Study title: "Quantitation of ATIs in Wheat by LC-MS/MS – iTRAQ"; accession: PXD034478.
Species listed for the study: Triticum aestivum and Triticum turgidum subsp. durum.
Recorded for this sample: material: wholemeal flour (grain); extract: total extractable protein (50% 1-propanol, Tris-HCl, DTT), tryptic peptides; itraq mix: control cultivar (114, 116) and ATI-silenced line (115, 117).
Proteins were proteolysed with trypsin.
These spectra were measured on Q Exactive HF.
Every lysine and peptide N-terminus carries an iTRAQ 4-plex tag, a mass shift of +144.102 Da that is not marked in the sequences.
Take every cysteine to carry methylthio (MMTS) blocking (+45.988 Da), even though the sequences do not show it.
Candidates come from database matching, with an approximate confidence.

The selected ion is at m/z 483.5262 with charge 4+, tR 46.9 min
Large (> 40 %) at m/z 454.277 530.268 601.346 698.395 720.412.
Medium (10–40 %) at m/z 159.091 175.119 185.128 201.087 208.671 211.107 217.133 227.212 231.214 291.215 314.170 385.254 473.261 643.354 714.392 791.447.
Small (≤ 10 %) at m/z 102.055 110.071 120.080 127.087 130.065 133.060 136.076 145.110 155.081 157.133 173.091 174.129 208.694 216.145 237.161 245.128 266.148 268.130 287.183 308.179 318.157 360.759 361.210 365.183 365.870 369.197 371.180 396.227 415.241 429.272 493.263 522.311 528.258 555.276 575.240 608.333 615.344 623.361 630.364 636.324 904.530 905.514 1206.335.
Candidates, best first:
#1 AAQDIALAELAPTHPIR [0.99]
Modified residues: only the fixed ones; Formula: C83[13C]3H143N24[15N]O25; Monoisotopic mass: 1930.0758 Da; Precursor error: -0.1 ppm; Explained intensity: 40%; Bonds covered: 13 of 16; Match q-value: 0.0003; Residues the ladder does not order: L7-E9, P15-I16
Labelled peaks: 720.41 -> y6, 530.27 -> b4, 714.39 -> b6, 791.45 -> y7, 643.35 -> b5, 385.25 -> y3, 175.12 -> y1, 314.17 -> int(LAE), 623.36 -> y5, 415.24 -> b3, 145.11 -> whole tag, 110.07 -> imm. H, 522.31 -> y4, 904.53 -> y8, 396.23 -> y7^2+, 287.18 -> b2, 216.15 -> b1, 102.06 -> imm. E